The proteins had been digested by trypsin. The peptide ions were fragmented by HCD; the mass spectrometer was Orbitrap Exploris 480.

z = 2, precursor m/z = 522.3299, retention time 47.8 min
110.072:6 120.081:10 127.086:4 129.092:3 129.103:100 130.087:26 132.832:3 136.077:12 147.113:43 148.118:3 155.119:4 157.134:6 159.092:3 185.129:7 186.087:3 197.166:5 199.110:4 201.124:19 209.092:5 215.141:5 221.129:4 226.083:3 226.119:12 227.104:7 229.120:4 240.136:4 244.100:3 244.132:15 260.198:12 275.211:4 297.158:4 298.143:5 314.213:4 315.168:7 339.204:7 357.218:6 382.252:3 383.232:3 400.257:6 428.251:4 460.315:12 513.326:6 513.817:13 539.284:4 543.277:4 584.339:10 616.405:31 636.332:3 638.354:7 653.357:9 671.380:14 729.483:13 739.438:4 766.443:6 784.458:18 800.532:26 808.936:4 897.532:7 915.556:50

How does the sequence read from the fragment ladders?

In neutral form, the 2+ precursor at m/z 522.3299 has a mass of 1042.645 Da.

From a start of water plus a proton (19.018), the y ions read from the C-terminal end:
y1 147.113: +128.095 = K
y2 260.198: +113.085 = L/I
y4 460.315: +200.117 = perhaps L/I + S, or T + V (order unknown)
y? 616.405: +156.090 = perhaps R, or G + V (order unknown)
y? 729.483: +113.078 = L/I
y? 800.532: +71.049 = A
y? 915.556: +115.024 = D
Final y -> MH+: 128.10 = K

Reading from the N-terminal end, the b series starts at a proton (1.007):
b2 244.132: +243.125 = perhaps D + K, or R + S (order unknown)
b3 315.168: +71.036 = A
b4 428.251: +113.083 = L/I
b? 584.339: +156.088 = perhaps R, or G + V (order unknown)
b? 671.380: +87.041 = S
b? 784.458: +113.078 = L/I
MH+ less water exceeds the last b ion by 241.18, corresponding to perhaps K + L/I (order unknown)

That gives KDAL[156.088]SLLK; these steps do not settle the rest. L stands for leucine or isoleucine, which have the same mass.

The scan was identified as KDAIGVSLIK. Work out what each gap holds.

156.088: GV, 156.090 by calculation
The peptide's calculated mass is 1042.639 Da.

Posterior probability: 0.99
Labelled peaks: 147.113: y1, 260.198: y2, 460.315: y4, 616.405: y6, 729.483: y7, 800.532: y8, 915.556: y9, 244.132: b2, 315.168: b3, 428.251: b4, 584.339: b6, 671.380: b7, 784.458: b8, 129.103: y1-H2O, 130.087: y1-NH3, 226.119: b2-H2O, 227.104: b2-NH3, 297.158: b3-H2O, 298.143: b3-NH3, 653.357: b7-H2O, 766.443: b8-H2O, 400.257: a4, 513.326: precursor-H2O^2+, 513.817: precursor-NH3^2+, 157.134: int(AI-CO), 185.129: int(AI), 201.124: int(SL), 357.218: int(IGVS), 148.118: y1 13C